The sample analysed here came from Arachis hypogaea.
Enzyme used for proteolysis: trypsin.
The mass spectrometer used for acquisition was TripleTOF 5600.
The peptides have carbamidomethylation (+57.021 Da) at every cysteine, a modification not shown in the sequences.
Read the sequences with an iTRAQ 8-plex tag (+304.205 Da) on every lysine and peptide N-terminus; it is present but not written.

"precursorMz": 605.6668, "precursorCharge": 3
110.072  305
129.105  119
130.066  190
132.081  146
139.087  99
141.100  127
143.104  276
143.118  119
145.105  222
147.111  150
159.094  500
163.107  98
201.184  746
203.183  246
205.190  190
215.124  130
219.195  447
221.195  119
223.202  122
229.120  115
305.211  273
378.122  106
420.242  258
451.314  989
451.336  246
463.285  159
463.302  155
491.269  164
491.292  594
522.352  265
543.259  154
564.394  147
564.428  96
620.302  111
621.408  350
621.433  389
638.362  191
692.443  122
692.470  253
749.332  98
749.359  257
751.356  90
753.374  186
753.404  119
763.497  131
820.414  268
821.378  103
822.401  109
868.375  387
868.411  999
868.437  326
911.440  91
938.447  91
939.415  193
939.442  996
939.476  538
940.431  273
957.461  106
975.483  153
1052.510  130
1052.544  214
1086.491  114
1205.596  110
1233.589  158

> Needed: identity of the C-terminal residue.
Lysine (K).

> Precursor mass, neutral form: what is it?
Result 1813.979 Da; calc: (m/z − 1.00728) × 3.

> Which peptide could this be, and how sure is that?
WFDDALAAGLK
Estimated confidence: almost certain, 99%
Other possibilities: none close

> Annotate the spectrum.
159.094 [imm W] | 305.211 [tag ion] | 451.314 [y(1)] | 463.302 [a(1)] | 491.292 [b(1)] | 564.394 [y(2)] | 621.433 [y(3)] | 638.362 [b(2)] | 692.470 [y(4)] | 753.374 [b(3)] | 763.497 [y(5)] | 868.411 [b(4)] | 939.442 [b(5)] | 1052.544 [b(6)]